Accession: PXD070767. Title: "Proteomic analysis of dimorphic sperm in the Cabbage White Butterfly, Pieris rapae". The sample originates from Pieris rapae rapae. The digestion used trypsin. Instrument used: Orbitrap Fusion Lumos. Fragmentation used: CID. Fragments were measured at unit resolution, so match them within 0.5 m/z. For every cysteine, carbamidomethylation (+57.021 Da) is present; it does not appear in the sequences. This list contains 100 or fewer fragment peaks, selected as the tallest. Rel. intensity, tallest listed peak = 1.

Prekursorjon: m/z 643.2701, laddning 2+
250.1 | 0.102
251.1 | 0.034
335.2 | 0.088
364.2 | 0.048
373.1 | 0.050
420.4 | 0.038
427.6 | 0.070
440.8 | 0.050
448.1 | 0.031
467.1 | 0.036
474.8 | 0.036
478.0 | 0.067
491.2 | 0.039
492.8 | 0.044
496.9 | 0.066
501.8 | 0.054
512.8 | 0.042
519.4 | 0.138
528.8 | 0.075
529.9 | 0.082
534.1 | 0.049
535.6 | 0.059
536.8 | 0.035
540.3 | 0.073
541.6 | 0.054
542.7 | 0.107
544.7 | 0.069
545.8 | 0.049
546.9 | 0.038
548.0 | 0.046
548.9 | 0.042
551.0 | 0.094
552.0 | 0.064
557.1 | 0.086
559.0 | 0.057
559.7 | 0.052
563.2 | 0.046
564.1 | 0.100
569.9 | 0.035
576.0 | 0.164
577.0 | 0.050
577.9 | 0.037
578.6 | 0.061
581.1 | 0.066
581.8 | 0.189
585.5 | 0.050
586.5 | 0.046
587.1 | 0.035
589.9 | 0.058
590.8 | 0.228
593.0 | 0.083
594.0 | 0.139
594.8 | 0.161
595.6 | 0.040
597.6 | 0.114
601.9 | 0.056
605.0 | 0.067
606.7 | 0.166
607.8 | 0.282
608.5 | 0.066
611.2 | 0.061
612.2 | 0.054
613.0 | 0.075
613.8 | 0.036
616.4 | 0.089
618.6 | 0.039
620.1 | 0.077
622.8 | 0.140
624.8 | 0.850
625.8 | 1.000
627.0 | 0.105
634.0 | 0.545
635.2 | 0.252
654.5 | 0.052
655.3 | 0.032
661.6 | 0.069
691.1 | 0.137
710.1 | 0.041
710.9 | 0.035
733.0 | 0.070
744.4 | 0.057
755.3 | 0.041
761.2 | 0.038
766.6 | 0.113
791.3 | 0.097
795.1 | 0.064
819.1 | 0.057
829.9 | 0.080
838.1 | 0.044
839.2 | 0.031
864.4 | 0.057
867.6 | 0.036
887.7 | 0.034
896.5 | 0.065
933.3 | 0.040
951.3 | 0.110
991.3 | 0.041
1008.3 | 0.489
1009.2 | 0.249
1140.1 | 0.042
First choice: NYGLM[Oxidation]DGEENK
Probability correct: 99%
Formula: C52H80N14O22S
Calculated monoisotopic mass: 1284.5292 Da
Matched intensity: 20%
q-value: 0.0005
Neutral mass: 1284.526 Da
Residues whose order the peaks leave open: N1-Y2, G7-K11
Fragment ions: 576.0 -> y5 | 691.1 -> y6 | 951.3 -> y8 | 1008.3 -> y9 | 335.2 -> b3 | 448.1 -> b4 | 710.1 -> b6 | 933.3 -> y8-H2O | 991.3 -> y9-NH3 | 250.1 -> a2 | 634.0 -> precursor-H2O^2 | 1009.2 -> y9 13C